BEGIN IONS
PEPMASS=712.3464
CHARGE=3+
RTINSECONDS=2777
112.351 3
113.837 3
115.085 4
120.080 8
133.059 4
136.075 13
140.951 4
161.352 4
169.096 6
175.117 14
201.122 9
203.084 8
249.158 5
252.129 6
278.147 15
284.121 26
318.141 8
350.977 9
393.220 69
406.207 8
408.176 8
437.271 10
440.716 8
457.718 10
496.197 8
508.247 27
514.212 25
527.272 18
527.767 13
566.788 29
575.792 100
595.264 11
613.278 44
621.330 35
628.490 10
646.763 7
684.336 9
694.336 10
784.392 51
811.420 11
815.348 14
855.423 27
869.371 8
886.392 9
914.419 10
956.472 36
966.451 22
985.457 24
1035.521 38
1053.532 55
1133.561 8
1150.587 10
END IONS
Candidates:
#1 [+42.0106]-PADTEVVC[+57.0215]APPTAYIDFAR (fairly high, 90%)
PTMs: acetylation on the N-terminus and carbamidomethylation on C8 | Formula: C95H143N23O31S | Calculated monoisotopic mass: 2134.0041 Da | Error: +6.2 ppm | Share of listed intensity explained: 58% | Source protein: Triosephosphate isomerase (TPI1, P60174) | Protein's organism: Homo sapiens | Order not shown by the fragments: P1-A9, F17-A18
Assigned peaks:
imm F	120.080
imm Y	136.075
internal-AP	169.096
y1+	175.117
y3+	393.220
y4+	508.247
y9++	527.272
y10-H2O++	566.788
y10++	575.792
y5+	621.330
y6+	784.392
y7+	855.423
y8+	956.472
y9-H2O+	1035.521
y9+	1053.532
y10-NH3+	1133.561
y10+	1150.587

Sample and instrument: The sample comes from Homo sapiens. The fragments were produced by HCD.